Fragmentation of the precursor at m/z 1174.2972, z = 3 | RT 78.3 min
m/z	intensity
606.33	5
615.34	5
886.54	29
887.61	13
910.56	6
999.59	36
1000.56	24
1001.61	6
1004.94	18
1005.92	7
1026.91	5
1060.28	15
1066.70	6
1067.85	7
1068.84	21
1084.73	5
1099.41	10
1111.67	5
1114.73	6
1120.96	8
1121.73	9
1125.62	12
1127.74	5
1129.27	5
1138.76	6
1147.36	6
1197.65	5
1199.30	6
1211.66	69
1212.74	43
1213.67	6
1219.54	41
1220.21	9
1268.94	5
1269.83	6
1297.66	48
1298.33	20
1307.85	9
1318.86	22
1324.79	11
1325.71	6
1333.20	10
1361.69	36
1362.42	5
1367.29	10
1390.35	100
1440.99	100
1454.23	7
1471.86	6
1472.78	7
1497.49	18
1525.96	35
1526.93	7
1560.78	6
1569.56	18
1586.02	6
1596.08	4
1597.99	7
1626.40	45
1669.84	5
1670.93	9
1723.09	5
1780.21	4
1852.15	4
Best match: AAQGGSGLTGGAGVMGIQRPGLLFLPDLPSSPFVPR (highly likely, 90%)
Monoisotopic mass: 3519.8660 Da | Intensity explained: 48% | Bond coverage: 16 of 35 | Protein match: Aspartate beta-hydroxylase domain-containing protein 1 (Asphd1, Q2TA57) | Protein positions: 138-173 | Organism: Mus musculus
Peak annotations:
y11^2+: 606.33
y5: 615.34
y8: 886.54
y8 M+1: 887.61
b12-H2O: 910.56
y9: 999.59
y9 M+1: 1000.56
y18^2+: 1004.94
b14-H2O: 1066.70
y19^2+: 1068.84
b24^2+: 1099.41
y10: 1114.73
y20^2+: 1125.62
b15-H2O: 1197.65
y11: 1211.66
y11 M+1: 1212.74
y22^2+: 1219.54
y23^2+: 1268.94
y24^2+: 1297.66
y12-NH3: 1307.85
y12: 1324.79
y12 M+1: 1325.71
y25^2+: 1333.20
y26^2+: 1361.69
y13: 1471.86
y13 M+1: 1472.78
b19: 1669.84
y17: 1852.15

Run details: The study covers Mus musculus and Rattus norvegicus. Sample details: material: brain membrane fraction; treatment: affinity purification with anti-GBRG2; method: Orbitrap Elite, CID top10. Cleavage enzyme: trypsin. Fragment tolerance: 0.5 m/z.